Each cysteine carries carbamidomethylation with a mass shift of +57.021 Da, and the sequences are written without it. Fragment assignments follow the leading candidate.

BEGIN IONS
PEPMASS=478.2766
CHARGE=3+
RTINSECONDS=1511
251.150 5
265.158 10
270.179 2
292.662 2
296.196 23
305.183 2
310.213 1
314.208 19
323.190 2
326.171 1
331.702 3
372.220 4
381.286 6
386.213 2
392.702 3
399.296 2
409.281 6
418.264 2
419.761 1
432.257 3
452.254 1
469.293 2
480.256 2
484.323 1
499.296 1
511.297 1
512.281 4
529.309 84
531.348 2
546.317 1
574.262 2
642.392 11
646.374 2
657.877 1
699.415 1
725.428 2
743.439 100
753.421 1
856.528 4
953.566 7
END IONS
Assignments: 305.183: y(3), 418.264: y(4), 531.348: y(5), 646.374: y(6), 743.439: y(7), 372.220: y(7)²⁺, 856.528: y(8), 953.566: y(9), 480.256: b(4), 725.428: y(7)-H2O, 419.761: y(8)-H2O²⁺, 657.877: y(12)-NH3²⁺, 326.171: b(3)-NH3
Possible identities:
1. TQIHPLPDLLGTK | near certain
Modifications: none | Calculated monoisotopic mass: 1431.8086 Da | Precursor mass error: -0.4 ppm | Share of listed intensity explained: 40% | Bond coverage: 7 of 12 | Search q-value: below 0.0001 | Protein's organism: Myxococcus xanthus | Neutral mass: 1431.808 Da | Residues the ladder does not order: T1-H4, G11-K13
Another precursor seems to contribute: VITIPGLSR (2+), giving 314.208: b(3), 432.257: y(4), 529.309: y(5), 642.392: y(6)

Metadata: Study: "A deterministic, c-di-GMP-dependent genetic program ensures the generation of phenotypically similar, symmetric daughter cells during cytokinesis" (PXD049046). Sample species: Myxococcus xanthus. Conditions of this sample: material: cells; treatment: biotin 100 µM and cephalexin 35 µg/ml; time: 4 h; medium: 1% CTT liquid medium; extract: streptavidin enrichment of biotinylated proteins, on-bead tryptic digest. For digestion, trypsin was used. Fragmentation was carried out by HCD, with Orbitrap Exploris 480 as the instrument.